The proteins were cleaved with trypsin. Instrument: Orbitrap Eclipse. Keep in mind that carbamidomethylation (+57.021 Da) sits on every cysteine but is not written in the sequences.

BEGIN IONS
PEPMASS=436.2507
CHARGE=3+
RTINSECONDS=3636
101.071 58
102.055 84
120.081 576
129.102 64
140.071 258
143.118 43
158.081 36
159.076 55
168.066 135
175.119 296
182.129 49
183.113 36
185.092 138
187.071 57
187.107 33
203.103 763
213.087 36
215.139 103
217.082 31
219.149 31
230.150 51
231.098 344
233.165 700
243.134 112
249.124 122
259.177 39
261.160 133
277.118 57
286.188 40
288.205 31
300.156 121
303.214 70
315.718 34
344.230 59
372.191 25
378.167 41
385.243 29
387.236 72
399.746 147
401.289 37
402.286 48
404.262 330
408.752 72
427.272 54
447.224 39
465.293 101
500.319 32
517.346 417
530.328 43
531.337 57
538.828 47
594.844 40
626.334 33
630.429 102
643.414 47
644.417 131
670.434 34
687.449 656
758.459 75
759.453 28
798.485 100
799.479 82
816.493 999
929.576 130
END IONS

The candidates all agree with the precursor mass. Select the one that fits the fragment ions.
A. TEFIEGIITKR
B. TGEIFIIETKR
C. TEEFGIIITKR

Result: A, TEFIEGIITKR. Matched b and y ions stand at 16 for A, 4 for B and 9 for C.

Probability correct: 0.99
Assignments: 816.493 is y(7) | 203.103 is a(2) | 233.165 is FI-CO internal | 687.449 is y(6) | 120.081 is imm. F | 517.346 is y(4) | 231.098 is b(2) | 404.262 is y(3) | 175.119 is y(1) | 399.746 is y(7)-H2O^2 | 261.160 is FI internal | 929.576 is y(8) | 249.124 is EF-CO internal | 300.156 is IEG internal | 243.134 is IE internal | 215.139 is IT internal | 630.429 is y(5) | 465.293 is y(8)^2 | 798.485 is y(7)-H2O | 102.055 is imm. E | 408.752 is y(7)^2 | 387.236 is y(3)-NH3 | 303.214 is y(2) | 344.230 is y(6)^2 | 187.071 is EG internal | 277.118 is EF internal | 159.076 is EG-CO internal | 230.150 is TK internal | 538.828 is y(9)^2 | 378.167 is b(3) | 286.188 is y(2)-NH3 | 447.224 is FIEG internal | 259.177 is y(4)^2 | 213.087 is b(2)-H2O | 315.718 is y(5)^2 | 500.319 is y(4)-NH3 | 385.243 is GIIT internal